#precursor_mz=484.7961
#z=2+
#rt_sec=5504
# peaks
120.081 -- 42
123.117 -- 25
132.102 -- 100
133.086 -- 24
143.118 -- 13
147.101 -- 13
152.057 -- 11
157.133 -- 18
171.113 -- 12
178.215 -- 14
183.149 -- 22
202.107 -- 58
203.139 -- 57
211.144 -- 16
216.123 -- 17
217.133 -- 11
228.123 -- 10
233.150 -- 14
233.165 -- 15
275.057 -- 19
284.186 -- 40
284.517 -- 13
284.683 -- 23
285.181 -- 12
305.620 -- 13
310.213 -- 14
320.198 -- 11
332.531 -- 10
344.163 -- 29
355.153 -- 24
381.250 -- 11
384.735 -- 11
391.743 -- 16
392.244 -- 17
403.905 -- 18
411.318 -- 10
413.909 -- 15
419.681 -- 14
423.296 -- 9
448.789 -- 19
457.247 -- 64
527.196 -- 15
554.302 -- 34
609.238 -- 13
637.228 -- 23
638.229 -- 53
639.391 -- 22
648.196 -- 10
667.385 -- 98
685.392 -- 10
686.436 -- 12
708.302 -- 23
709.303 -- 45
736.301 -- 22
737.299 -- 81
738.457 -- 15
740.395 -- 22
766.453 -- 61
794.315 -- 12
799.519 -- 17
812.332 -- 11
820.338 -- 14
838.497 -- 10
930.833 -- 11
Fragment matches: 132.102 is y1, 203.139 is y2, 211.144 is b2, 457.247 is b4, 554.302 is b5, 667.385 is b6, 766.453 is b7, 183.149 is a2, 639.391 is a6, 738.457 is a7, 310.213 is internal VPI, 344.163 is internal PM[Oxidation]V, 381.250 is internal PIVA
Best hit: LPM[Oxidation]VPIVAL
How sure: 0.98
Mods: oxidation on M3
Calculated monoisotopic mass: 967.5776 Da
Error: +0.0 ppm
Share of listed intensity explained: 35%
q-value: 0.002
From protein: Bifunctional 3'-5' exonuclease/ATP-dependent helicase WRN (WRN, Q14191)
Protein's organism: Homo sapiens
Order not shown by the fragments: L1-P2, M3-V4

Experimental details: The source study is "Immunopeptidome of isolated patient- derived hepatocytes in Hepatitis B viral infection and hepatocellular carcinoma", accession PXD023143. The analysed material came from Homo sapiens. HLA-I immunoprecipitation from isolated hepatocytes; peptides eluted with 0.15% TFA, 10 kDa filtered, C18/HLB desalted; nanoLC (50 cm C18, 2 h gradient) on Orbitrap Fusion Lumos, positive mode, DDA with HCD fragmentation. These are peptides measured without any protease digest. Acquisition details: instrument Orbitrap Fusion Lumos, fragmentation HCD.